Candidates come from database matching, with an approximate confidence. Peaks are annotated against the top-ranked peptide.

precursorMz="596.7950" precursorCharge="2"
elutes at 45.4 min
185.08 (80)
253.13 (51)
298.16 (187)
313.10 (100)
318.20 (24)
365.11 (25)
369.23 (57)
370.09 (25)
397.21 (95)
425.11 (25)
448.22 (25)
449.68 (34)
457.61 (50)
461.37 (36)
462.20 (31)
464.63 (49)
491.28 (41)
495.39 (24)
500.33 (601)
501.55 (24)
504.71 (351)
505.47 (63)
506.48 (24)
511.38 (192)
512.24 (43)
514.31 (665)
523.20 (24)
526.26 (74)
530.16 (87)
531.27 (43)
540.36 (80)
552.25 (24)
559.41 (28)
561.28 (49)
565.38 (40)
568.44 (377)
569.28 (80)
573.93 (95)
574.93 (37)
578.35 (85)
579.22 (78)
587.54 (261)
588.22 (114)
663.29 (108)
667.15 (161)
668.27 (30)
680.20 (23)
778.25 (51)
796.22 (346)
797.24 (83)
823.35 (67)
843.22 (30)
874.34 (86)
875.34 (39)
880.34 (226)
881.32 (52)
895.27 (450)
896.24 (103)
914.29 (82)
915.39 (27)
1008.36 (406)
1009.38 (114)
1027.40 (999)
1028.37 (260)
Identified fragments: 313.10 y2 | 370.09 y3 | 530.16 y4 | 667.15 y5 | 796.22 y6 | 895.27 y7 | 448.22 y7 2+ | 1008.36 y8 | 504.71 y8 2+ | 561.28 y9 2+ | 185.08 b2 | 298.16 b3 | 397.21 b4 | 526.26 b5 | 663.29 b6 | 823.35 b7 | 880.34 b8 | 1027.40 b9 | 514.31 b9 2+ | 778.25 y6-H2O | 369.23 a4 | 587.54 parent-H2O 2+ | 668.27 y5 isotope | 797.24 y6 isotope | 881.32 b8 isotope | 896.24 y7 isotope | 1028.37 b9 isotope
First choice: ALLVEHC(+57.02)GFF
Est. probability: 0.99
Alternative assignments: none found
Mods: carbamidomethylation on C7
Theoretical neutral mass: 1191.5747 Da
Explained intensity: 65%
Cleavages seen: 9 of 9
Residues the ladder does not order: none

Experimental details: Experimental condition: run type: standard; material: synthetic tryptic peptide pool. Tandem mass spectra were obtained on Orbitrap Fusion ETD by means of CID fragmentation. MS2 resolution: low (0.5 m/z tolerance). The peptides are synthetic standards.